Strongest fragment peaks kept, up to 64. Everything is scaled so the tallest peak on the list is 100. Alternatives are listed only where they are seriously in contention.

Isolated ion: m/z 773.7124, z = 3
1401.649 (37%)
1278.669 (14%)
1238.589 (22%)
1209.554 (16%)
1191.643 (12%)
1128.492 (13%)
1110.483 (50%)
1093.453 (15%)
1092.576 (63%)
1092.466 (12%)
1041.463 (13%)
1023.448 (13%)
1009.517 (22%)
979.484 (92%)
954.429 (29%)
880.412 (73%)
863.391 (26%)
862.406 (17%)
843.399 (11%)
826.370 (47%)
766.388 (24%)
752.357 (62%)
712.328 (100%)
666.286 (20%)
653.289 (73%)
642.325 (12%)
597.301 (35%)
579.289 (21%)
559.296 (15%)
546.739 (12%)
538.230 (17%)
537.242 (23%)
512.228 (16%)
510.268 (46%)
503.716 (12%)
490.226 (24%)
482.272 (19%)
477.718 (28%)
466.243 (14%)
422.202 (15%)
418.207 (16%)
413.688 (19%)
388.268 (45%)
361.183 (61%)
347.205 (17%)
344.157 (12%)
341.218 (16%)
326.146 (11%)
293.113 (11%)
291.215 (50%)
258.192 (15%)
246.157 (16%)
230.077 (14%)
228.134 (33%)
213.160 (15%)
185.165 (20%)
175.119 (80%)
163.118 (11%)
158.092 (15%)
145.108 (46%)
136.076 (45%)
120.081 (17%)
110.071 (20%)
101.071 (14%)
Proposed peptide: [iTRAQ4plex]-TTYSDNQSSVLVQVYEGER
Est. probability: 0.99
Theoretical neutral mass: 2318.1148 Da
Cleavages seen: 17 of 18
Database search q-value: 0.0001
Order taken from the database: G17-E18
Peak assignments:
101.071,imm Q
136.076,imm Y
145.108,cleaved tag
158.092,y1-NH3+
175.119,y1+
185.165,internal VL-CO
213.160,internal VL
228.134,internal VQ
230.077,internal DN
246.157,b1+
293.113,internal YE
341.218,internal LVQ
344.157,y3-NH3+
347.205,b2+
361.183,y3+
482.272,a3+
490.226,y4+
510.268,b3+
579.289,b4-H2O+
597.301,b4+
653.289,y5+
712.328,b5+
752.357,y6+
826.370,b6+
862.406,y7-H2O+
863.391,y7-NH3+
880.412,y7+
954.429,b7+
979.484,y8+
1023.448,b8-H2O+
1041.463,b8+
1092.576,y9+
1110.483,b9-H2O+
1128.492,b9+
1191.643,y10+
1209.554,b10-H2O+
1278.669,y11+

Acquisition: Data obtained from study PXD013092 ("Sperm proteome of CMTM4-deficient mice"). This one is from Mus musculus. For digestion, trypsin was used. The measurements were made on Q Exactive.